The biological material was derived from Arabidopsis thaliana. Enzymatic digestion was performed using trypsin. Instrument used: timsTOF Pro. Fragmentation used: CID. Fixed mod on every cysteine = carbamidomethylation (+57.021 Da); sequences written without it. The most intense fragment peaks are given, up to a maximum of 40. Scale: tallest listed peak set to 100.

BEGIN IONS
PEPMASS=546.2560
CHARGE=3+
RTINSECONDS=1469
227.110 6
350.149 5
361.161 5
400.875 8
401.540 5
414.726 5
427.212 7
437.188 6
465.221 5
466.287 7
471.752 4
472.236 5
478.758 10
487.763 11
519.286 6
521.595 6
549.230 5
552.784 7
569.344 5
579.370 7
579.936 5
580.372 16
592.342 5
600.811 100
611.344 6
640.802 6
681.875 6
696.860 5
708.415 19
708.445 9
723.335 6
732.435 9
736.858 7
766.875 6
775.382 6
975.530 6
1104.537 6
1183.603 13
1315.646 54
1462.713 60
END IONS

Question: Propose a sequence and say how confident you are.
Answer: SSFDPEEHELYKR - 99%

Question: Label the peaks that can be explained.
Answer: 414.726 (y6-NH3^2+) | 466.287 (y3) | 478.758 (y7-H2O^2+) | 487.763 (y7^2+) | 579.370 (y4) | 600.811 (y9^2+) | 708.415 (y5) | 775.382 (y12^2+) | 1315.646 (y10) | 1462.713 (y11)

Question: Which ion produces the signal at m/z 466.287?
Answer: Ion: y3. m/z: 466.287. Corresponds to the last 3 residues (YKR), charge 1+.

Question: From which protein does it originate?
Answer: Arginyl-tRNA--protein transferase 1 (ATE1, Q9ZT48), residues 323 to 335 (other genes whose proteins hold it: 2).

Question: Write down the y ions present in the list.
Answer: y3, y4, y5, y7, y9, y10, y11 and y12.